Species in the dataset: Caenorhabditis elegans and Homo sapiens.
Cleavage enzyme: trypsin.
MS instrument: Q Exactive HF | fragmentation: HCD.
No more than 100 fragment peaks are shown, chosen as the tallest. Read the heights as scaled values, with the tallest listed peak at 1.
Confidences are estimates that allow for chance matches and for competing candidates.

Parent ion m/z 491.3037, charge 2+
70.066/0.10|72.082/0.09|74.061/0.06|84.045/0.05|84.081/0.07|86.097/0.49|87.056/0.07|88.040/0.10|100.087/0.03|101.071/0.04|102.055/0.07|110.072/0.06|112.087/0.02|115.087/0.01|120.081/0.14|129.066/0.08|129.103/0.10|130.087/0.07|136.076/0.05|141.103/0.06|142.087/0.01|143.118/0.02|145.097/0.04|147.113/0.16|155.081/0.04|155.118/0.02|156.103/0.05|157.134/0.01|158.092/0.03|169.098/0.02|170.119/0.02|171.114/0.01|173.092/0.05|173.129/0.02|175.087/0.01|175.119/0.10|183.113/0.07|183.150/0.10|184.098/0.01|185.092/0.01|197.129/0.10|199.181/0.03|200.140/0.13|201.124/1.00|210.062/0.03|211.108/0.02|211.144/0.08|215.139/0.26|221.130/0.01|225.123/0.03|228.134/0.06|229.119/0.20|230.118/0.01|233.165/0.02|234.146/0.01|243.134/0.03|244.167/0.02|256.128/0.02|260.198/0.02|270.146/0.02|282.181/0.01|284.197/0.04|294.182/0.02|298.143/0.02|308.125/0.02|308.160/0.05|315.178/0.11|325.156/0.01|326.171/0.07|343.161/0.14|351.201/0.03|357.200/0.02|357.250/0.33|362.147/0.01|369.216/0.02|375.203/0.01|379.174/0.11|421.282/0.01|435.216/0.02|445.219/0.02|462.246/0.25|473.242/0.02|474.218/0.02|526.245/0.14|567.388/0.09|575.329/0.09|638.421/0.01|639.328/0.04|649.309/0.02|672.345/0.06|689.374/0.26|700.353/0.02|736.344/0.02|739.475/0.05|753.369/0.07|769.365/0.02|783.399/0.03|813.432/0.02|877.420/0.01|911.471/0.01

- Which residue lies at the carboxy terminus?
  K, that is, lysine.

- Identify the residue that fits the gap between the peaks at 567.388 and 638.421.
  The observed gap, 71.033, agrees with the residue mass of alanine (A), 71.037.

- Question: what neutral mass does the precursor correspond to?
  Evaluating 2 × (m/z − 1.00728) gives 980.593 Da.

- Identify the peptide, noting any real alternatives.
  EITAPIPLK [98%]

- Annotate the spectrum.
  70.066 [immonium P]; 74.061 [immonium T]; 84.045 [immonium E-H2O]; 84.081 [immonium K-NH3]; 86.097 [immonium L/I]; 102.055 [a(1)]; 129.103 [y(1)-H2O]; 130.087 [y(1)-NH3]; 147.113 [y(1)]; 215.139 [a(2)]; 225.123 [b(2)-H2O]; 243.134 [b(2)]; 260.198 [y(2)]; 270.146 [int TAP]; 282.181 [int API]; 284.197 [y(5)++]; 326.171 [b(3)-H2O]; 357.250 [y(3)]; 421.282 [int PIPL]; 567.388 [y(5)]; 638.421 [y(6)]; 739.475 [y(7)]

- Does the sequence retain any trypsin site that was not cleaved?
  Zero missed sites.

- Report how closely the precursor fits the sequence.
  The calculated m/z is 491.3026, so the error is +2.3 ppm.

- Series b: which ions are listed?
  b2.

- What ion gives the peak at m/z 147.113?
  At m/z 147.113 the ion is y(1), which denotes the last residue (K), charge 1+.